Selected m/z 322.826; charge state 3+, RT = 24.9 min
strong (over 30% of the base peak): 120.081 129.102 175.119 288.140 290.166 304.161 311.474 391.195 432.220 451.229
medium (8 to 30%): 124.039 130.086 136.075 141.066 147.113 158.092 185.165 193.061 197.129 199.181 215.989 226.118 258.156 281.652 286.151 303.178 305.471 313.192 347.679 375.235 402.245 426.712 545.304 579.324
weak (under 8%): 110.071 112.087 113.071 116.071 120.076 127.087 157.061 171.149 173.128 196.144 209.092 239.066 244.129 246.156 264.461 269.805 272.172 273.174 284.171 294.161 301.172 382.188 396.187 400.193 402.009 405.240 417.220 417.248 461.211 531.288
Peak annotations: y1 (175.119), y2 (304.161), y3 (451.229), y3^2 (226.118), y4 (579.324), y4^2 (290.166), y5^2 (347.679), y6^2 (391.195), y7^2 (426.712), y2-H2O (286.151), y4-NH3^2 (281.652), y6-H2O^2 (382.188), a2 (158.092), int DK (244.129), immonium R-NH3 (112.087), immonium F (120.081)
Proposed sequence: NASDKFER - 0.99
Mods: none
Elemental formula: C40H63N13O15
Explained intensity: 46%
Neutral mass: 965.456 Da
Order taken from the database: none

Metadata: Enzymatic digestion was performed using trypsin. The mass spectrometer used for acquisition was Q Exactive HF.